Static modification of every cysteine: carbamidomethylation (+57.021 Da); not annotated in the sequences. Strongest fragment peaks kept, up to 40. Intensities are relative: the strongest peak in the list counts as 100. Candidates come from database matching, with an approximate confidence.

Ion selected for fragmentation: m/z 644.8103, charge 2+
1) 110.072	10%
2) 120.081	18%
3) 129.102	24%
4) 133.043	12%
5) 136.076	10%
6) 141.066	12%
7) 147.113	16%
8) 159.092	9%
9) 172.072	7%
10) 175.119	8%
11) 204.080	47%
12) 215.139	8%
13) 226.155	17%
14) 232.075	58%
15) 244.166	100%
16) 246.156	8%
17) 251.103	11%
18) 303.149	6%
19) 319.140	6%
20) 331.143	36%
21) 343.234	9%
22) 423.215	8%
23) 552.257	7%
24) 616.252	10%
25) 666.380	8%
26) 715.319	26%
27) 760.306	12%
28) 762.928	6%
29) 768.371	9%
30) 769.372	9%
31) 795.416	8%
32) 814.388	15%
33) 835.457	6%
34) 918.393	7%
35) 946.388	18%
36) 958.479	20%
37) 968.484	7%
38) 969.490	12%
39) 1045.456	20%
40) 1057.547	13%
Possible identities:
  CAVYEHWVPK (0.99)
Mods: only the fixed ones | Molecular formula: C60H85N15O15S | Monoisotopic mass: 1287.6070 Da | Precursor mass error: -0.8 ppm | Intensity explained: 73% | Cleavages seen: 7 of 9 | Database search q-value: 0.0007 | Protein match: UDP-glucose 6-dehydrogenase (Ugdh, O70475) | Location: 196-205 | Order not shown by the fragments: C1-A2, E5-H6
Identified fragments:
- immonium H, 110.072
- y1-H2O, 129.102
- a1, 133.043
- immonium Y, 136.076
- y1, 147.113
- immonium W, 159.092
- a2, 204.080
- y2-H2O, 226.155
- b2, 232.075
- y2, 244.166
- a3, 303.149
- b3, 331.143
- y3, 343.234
- HWV internal, 423.215
- EHWV internal, 552.257
- YEHW internal, 616.252
- b6, 760.306
- y6, 795.416
- a7, 918.393
- b7, 946.388
- y7, 958.479
- b8, 1045.456
- y8, 1057.547

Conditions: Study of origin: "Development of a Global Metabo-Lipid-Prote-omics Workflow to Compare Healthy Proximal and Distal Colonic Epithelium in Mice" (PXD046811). The sample under study is from Mus musculus. Recorded for this sample: genotype: wild type; health: healthy. The protease used was trypsin. The instrument in this experiment was Q Exactive HF-X; ions were fragmented by HCD.